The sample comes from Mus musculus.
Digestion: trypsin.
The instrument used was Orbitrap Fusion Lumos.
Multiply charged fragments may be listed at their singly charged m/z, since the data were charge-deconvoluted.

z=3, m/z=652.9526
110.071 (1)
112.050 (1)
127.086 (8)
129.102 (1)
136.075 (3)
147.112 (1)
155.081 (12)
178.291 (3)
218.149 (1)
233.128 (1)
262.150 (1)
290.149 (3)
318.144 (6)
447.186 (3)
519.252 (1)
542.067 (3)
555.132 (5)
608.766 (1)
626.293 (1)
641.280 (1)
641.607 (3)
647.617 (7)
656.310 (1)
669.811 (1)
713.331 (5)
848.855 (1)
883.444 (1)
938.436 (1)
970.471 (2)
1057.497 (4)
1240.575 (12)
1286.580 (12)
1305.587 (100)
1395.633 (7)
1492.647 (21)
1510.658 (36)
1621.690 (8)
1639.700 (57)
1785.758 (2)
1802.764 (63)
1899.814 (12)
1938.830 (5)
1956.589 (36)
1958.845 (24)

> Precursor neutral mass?
Evaluating 3 × (m/z − 1.00728) gives 1955.836 Da.

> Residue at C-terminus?
Arginine [R].

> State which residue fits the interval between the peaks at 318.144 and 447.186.
The residue matching the gap of 129.042 is glutamate (E), residue mass 129.043.

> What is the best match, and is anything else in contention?
GPYES[Formyl]GSGHSSGLGHQESR
Probability: 90%
Alternatives: none in contention

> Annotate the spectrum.
110.071 (immonium H), 127.086 (a2), 136.075 (immonium Y), 155.081 (b2), 262.150 (y2), 290.149 (a3), 318.144 (b3), 447.186 (b4), 519.252 (y4), 626.293 (y12^2), 656.310 (y5), 669.811 (y13^2), 713.331 (y6), 883.444 (y8), 970.471 (y9), 1057.497 (y10), 1395.633 (y14), 1492.647 (y15-18), 1510.658 (y15), 1621.690 (y16-18), 1639.700 (y16), 1802.764 (y17), 1899.814 (y18)

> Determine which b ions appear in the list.
b2, b3 and b4.